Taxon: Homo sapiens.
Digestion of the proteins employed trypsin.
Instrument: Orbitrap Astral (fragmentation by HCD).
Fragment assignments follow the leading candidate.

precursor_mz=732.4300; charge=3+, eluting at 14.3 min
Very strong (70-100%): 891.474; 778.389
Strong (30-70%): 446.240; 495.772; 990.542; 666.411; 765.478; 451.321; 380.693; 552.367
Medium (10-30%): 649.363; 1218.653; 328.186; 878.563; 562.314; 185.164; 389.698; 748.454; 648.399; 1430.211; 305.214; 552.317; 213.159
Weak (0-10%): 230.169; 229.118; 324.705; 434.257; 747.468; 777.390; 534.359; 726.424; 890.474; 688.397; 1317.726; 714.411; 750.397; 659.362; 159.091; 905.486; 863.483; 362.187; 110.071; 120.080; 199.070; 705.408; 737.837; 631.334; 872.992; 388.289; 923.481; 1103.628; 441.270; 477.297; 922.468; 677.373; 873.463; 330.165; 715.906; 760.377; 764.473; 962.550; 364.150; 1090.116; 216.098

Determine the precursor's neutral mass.
With 1.00728 as the proton mass, (m/z − 1.00728) × 3 = 2194.268 Da.

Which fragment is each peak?
451.321 -> y1 +K[TMTpro] | 552.367 -> y2 +T | 666.411 -> y3 +N | 765.478 -> y4 +V | 878.563 -> y5 +I | 434.257 -> b1 +[TMTpro]-E | 562.314 -> b3 +GA | 778.389 -> b5 +SE | 891.474 -> b6 +L | 990.542 -> b7 +V | 1103.628 -> b8 +I | 1218.653 -> b9 +D | 1317.726 -> b10 +V | 534.359 -> y2-H2O | 648.399 -> y3-H2O | 324.705 -> y3-H2O(2+) | 747.468 -> y4-H2O | 748.454 -> y4-NH3 | 631.334 -> b4-H2O | 760.377 -> b5-H2O | 873.463 -> b6-H2O | 750.397 -> a5 | 863.483 -> a6 | 962.550 -> a7 | 726.424 -> precursor-H2O(3+) | 185.164 -> LV-CO internal | 213.159 -> LV internal | 216.098 -> NT internal | 229.118 -> ID internal | 328.186 -> VID internal | 330.165 -> SEL internal | 441.270 -> LVID internal | 305.214 -> tag ion

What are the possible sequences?
1. [TMTpro]-EGASELVIDVIVNTK[TMTpro] [0.99]

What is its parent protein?
Inositol 1,4,5-trisphosphate-gated calcium channel ITPR2 (ITPR2, Q14571), residues 1752 to 1766.